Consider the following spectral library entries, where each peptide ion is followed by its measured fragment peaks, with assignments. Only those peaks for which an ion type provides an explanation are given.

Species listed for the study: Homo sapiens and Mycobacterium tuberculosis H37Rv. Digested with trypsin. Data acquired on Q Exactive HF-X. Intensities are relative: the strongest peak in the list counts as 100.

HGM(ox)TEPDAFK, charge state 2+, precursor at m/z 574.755
{110.072, 100%} immonium H
{120.081, 48%} immonium F
{129.102, 37%} y1-H2O
{130.086, 20%} y1-NH3
{147.113, 50%} y1
{167.093, 5%} a2
{195.088, 36%} b2
{213.088, 6%} internal PD
{231.098, 7%} internal TE
{276.172, 6%} y2-H2O
{294.181, 24%} y2
{324.115, 6%} b3-H2O
{342.124, 5%} b3
{365.219, 31%} y3
{508.217, 13%} b5-CH4SO
{542.758, 50%} precursor-CH4SO(2+)
{554.206, 9%} b5-H2O
{565.753, 8%} precursor-H2O(2+)
{566.244, 6%} precursor-NH3(2+)
{572.211, 25%} b5
{577.298, 28%} y5
{669.272, 5%} b6
{688.325, 5%} y6-H2O
{706.345, 7%} y6
{720.295, 15%} b7-CH4SO
{784.292, 20%} b7
{791.332, 13%} b8-CH4SO
{807.388, 11%} y7
{855.331, 22%} b8
{890.428, 18%} y8-CH4SO
{938.396, 8%} b9-CH4SO
{947.442, 29%} y9-CH4SO
{1011.444, 13%} y9
Reliability: firm

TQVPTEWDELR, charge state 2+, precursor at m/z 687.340
{101.071, 3%} immonium Q
{175.119, 9%} y1
{199.108, 3%} internal PT
{202.119, 3%} a2
{212.104, 4%} b2-H2O
{213.087, 4%} b2-NH3
{230.114, 84%} b2
{288.203, 4%} y2
{329.181, 12%} b3
{417.246, 5%} y3
{523.252, 10%} y8(2+)
{718.357, 6%} y5
{948.444, 7%} y7
{1027.488, 4%} y8-H2O
{1028.475, 3%} y8-NH3
{1045.493, 100%} y8
{1144.567, 15%} y9
Reliability: firm

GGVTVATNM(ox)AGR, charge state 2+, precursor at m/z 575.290
{173.129, 32%} internal VT-CO
{175.119, 12%} y1
{183.113, 15%} internal VT-H2O
{186.124, 6%} a3
{201.124, 28%} internal VT
{214.119, 14%} b3
{232.141, 6%} y2
{240.135, 4%} internal GVT-H2O
{258.145, 7%} internal GVT
{287.171, 4%} a4
{297.156, 41%} b4-H2O
{303.178, 8%} y3
{315.167, 24%} b4
{359.670, 3%} y7-H2O(2+)
{396.223, 19%} b5-H2O
{500.256, 7%} y5-CH4SO
{564.254, 10%} y5
{601.305, 26%} y6-CH4SO
{665.304, 42%} y6
{672.342, 59%} y7-CH4SO
{718.334, 4%} y7-H2O
{736.342, 100%} y7
{771.412, 23%} y8-CH4SO
{835.406, 26%} y8
{872.459, 17%} y9-CH4SO
{919.429, 9%} y9-NH3
{936.453, 19%} y9
Reliability: firm

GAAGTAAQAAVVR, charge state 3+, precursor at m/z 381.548
{101.071, 100%} a2
{129.066, 76%} b2
{158.093, 19%} y1-NH3
{175.119, 77%} y1
{200.103, 25%} b3
{212.103, 25%} internal AGT-H2O
{230.114, 16%} internal AGT
{257.161, 11%} y2-NH3
{271.141, 9%} internal AAQ
{274.187, 36%} y2
{301.151, 13%} internal AAGT
{340.161, 12%} b5-H2O
{342.177, 11%} internal AAQA
{373.255, 53%} y3
{411.199, 33%} b6-H2O
{429.210, 14%} b6
{444.293, 75%} y4
{482.237, 27%} b7-H2O
{500.247, 10%} b7
{515.330, 99%} y5
{626.361, 32%} y6-NH3
{643.389, 32%} y6
{697.401, 11%} y7-NH3
{714.426, 41%} y7
{785.462, 22%} y8
Reliability: firm